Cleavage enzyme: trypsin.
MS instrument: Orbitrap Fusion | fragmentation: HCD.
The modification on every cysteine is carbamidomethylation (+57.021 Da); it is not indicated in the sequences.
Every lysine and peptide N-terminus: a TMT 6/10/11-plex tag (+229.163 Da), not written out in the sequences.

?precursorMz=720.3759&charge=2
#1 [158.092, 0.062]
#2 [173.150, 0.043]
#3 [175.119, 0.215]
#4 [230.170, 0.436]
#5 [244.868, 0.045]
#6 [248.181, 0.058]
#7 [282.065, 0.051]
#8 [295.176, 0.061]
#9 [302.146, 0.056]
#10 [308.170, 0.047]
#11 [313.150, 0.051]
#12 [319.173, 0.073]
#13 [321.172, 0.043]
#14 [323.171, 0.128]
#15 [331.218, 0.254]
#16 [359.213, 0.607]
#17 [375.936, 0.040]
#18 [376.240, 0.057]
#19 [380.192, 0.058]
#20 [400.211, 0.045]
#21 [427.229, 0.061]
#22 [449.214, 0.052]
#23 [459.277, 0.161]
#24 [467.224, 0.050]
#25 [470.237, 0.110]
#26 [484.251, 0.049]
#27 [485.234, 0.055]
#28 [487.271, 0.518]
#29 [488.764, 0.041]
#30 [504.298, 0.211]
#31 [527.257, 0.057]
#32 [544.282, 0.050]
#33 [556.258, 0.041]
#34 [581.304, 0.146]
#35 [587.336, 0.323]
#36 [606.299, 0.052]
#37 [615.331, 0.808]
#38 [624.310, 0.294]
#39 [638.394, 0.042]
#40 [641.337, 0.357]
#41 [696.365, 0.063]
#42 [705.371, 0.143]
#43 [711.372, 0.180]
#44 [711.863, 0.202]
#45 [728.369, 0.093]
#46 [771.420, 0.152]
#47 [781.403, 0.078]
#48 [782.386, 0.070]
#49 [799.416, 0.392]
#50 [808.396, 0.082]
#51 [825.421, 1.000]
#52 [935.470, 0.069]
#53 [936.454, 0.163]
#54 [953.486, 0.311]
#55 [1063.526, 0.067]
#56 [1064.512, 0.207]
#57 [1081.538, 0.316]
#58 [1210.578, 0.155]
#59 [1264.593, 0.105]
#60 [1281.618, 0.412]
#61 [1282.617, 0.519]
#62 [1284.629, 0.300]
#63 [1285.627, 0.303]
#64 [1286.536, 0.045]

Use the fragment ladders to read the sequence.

A neutral mass of 1438.737 Da follows from the precursor at m/z 720.3759 with charge 2+.

With water plus a proton (19.018) as the starting point, the y ladder from the C-terminus reads:
y1 175.119: +156.101 = R
y3 319.173: +144.054 = a mass that would fit G + S
y(n) 544.282: +225.109 = a mass that would fit P + Q
y(n) 641.337: +97.055 = P
y(n) 728.369: +87.032 = S
y(n) 825.421: +97.052 = P
y(n) 1081.538: +256.117 = maybe Q + Q
Final y -> MH+: 358.21 = E with the terminal +229.16

With a proton (1.007) as the starting point, the b ladder from the N-terminus reads:
b1 359.213: +358.206 = E with the terminal +229.16
b2 487.271: +128.058 = Q
b3 615.331: +128.060 = Q
b5 799.416: +184.085 = a mass that would fit P + S
b7 953.486: +154.070 = a mass that would fit G + P

Across the two ladders, b 953.486 to the complement of y 544.282: 57.02 = G
Across the two ladders, b 953.486 to the complement of y 319.173: 168.09 = a mass that would fit A + P

That gives EQQPSPG<gap 168.09><gap 144.054>R; these steps do not settle the rest.

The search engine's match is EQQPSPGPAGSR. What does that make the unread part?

The gap of 168.09 is PA, calculated 168.090.
The gap of 144.054 is GS, calculated 144.053.
Whole peptide: calculated 1438.737 Da, measured 1438.737.

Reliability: 99%
Fragment annotation:
175.119 y1
319.173 y3
544.282 y6
641.337 y7
321.172 y7^2
728.369 y8
825.421 y9
1081.538 y11
359.213 b1
487.271 b2
615.331 b3
799.416 b5
953.486 b7
158.092 y1-17
302.146 y3-17
527.257 y6-17
624.310 y7-17
808.396 y9-17
1063.526 y11-18
1064.512 y11-17
781.403 b5-18
782.386 b5-17
935.470 b7-18
936.454 b7-17
331.218 a1
459.277 a2
587.336 a3
771.420 a5
711.372 parent-18^2
711.863 parent-17^2
313.150 int. QPS
323.171 int. PGPA
380.192 int. PGPAG
467.224 int. PGPAGS
230.170 cleaved tag